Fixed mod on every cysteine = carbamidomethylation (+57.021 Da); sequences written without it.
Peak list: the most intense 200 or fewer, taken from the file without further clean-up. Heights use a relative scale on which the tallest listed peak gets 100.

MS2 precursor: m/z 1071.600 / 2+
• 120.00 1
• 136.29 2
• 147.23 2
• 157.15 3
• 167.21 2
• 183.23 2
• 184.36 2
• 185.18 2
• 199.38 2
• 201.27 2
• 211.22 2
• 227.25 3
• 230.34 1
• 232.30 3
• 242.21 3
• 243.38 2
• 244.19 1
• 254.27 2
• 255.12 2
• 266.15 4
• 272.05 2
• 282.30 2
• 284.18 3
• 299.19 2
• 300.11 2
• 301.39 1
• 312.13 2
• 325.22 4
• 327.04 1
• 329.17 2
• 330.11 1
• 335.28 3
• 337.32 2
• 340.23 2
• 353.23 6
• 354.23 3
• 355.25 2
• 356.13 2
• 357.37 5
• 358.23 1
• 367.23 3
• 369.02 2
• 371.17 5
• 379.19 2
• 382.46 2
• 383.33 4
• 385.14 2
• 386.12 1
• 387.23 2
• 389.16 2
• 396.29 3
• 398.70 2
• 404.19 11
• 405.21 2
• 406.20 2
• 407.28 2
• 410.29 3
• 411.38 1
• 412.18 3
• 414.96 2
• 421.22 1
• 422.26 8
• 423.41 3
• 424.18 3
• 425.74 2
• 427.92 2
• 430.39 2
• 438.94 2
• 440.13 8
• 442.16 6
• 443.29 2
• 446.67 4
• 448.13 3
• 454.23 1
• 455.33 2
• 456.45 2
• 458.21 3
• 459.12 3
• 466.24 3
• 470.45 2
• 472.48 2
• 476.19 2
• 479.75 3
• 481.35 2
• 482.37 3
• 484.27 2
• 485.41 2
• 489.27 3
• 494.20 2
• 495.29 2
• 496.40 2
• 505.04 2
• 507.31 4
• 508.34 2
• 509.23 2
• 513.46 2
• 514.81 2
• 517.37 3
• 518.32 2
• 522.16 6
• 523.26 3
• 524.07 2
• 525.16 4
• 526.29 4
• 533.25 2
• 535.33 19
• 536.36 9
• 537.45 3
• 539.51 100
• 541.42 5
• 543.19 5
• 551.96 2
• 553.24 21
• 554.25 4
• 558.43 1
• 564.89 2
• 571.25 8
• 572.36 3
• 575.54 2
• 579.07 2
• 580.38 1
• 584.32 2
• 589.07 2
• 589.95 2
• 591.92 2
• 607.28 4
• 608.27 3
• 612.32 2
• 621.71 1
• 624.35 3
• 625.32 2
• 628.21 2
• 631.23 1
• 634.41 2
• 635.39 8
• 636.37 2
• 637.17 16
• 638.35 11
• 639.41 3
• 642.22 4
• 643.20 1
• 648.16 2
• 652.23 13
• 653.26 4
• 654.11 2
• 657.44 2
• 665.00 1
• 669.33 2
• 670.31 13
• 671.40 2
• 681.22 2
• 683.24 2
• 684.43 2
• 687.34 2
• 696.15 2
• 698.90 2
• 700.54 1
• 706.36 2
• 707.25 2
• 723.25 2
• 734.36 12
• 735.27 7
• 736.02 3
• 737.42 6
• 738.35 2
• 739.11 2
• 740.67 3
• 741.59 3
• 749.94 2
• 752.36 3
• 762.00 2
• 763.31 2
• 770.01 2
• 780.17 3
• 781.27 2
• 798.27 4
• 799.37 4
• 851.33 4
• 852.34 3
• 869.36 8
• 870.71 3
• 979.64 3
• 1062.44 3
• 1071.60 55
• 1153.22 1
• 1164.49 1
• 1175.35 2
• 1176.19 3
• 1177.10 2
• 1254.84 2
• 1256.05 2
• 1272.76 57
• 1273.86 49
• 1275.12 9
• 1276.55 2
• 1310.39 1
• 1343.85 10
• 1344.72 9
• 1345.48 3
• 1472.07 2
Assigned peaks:
442.16 y4
638.35 y6
737.42 y7
979.64 y9
1272.76 y12
637.17 y12++
1343.85 y13
284.18 b3
371.17 b4
458.21 b5
571.25 b6
670.31 b7
869.36 b9
157.15 y1-H2O
266.15 b3-H2O
440.13 b5-H2O
553.24 b6-H2O
652.23 b7-H2O
851.33 b9-H2O
543.19 a6
642.22 a7
539.51 y10++ or y5
443.29 y4 isotope
572.36 b6 isotope
639.41 y6 isotope
653.26 b7-H2O isotope
671.40 b7 isotope
738.35 y7 isotope
1273.86 y12 isotope
1344.72 y13 isotope
Leading candidate: EGPSSIVQAPPVLEVVPPLGR as its M+1 isotope, probability 90%
PTMs: none | Explained intensity: 43% | From protein: Cdc42 effector protein 4 (Cdc42ep4, Q9JM96) | Protein positions: 236-256 | Neutral mass: 2141.185 Da (M+1 peak) | Residues whose order the peaks leave open: E1-P3, P10-V12, L13-E14, V16-P17, P18-R21

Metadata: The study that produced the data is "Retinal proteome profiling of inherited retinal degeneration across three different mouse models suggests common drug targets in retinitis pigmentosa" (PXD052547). The sample comes from Mus musculus. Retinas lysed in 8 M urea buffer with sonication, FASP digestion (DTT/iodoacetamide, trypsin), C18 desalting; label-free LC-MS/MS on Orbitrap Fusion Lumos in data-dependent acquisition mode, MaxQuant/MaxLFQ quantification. Sample details: material: retina; genotype: RhoP23H/WT heterozygous; health: retinitis pigmentosa model (autosomal dominant). Protease for the digest: trypsin. Peptides were fragmented with HCD and the spectra were recorded on Orbitrap Fusion Lumos. Fragment m/z values are accurate only to about 0.5.